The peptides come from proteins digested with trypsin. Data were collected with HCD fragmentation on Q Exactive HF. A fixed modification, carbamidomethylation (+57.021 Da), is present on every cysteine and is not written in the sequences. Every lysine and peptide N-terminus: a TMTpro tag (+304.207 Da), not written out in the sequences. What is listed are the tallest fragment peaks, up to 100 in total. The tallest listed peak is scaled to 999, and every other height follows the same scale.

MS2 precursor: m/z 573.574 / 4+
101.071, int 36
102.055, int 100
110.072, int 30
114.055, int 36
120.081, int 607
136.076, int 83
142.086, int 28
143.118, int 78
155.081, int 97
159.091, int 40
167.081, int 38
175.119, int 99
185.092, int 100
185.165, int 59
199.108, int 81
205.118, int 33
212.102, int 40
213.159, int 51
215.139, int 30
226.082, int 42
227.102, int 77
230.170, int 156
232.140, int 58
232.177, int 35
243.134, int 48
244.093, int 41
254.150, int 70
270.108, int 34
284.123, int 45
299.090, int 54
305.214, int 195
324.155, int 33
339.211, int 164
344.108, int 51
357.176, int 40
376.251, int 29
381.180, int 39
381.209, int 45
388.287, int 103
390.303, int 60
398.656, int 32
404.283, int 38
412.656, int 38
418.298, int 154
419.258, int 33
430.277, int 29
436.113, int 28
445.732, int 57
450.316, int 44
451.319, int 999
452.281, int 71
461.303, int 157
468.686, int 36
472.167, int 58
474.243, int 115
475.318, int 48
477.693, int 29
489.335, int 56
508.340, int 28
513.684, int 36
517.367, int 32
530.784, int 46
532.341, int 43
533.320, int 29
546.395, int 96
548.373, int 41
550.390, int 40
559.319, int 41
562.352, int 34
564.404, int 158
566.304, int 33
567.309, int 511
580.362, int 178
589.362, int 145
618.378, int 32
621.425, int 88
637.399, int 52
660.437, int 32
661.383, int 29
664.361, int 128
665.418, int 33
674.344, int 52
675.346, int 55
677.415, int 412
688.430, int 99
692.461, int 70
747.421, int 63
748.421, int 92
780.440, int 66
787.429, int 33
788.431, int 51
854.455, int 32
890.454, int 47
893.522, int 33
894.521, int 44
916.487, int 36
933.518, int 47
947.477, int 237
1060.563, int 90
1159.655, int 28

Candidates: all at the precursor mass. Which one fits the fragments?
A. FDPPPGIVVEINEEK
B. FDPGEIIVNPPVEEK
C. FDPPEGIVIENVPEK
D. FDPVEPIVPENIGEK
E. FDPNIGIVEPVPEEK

Option C: FDPPEGIVIENVPEK. b and y ion matches: 5 for A, 5 for B, 10 for C, 5 for D and 6 for E.

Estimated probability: 0.99
Labelled peaks: 451.319 -> y1, 580.362 -> y2, 677.415 -> y3, 339.211 -> y3²⁺, 452.281 -> b1, 567.309 -> b2, 664.361 -> b3, 890.454 -> b5, 947.477 -> b6, 1060.563 -> b7, 562.352 -> y2-H2O, 185.165 -> internal-IV-CO, 199.108 -> internal-PE-CO, 213.159 -> internal-IV, 215.139 -> internal-IE-CO, 226.082 -> internal-EN-H2O, 227.102 -> internal-PE, 243.134 -> internal-IE, 244.093 -> internal-EN, 284.123 -> internal-PEG, 324.155 -> internal-PPE, 357.176 -> internal-IEN, 102.055 -> Imm-E, 120.081 -> Imm-F, 305.214 -> whole tag
Apparently also in the isolation window: GGIGVIQIDEAALR, 3+, precursor 572.67. Ions: 175.119 -> y1, 419.258 -> b2, 430.277 -> y4, 532.341 -> b3, 559.319 -> y5, 589.362 -> b4, 674.344 -> y6, 688.430 -> b5, 787.429 -> y7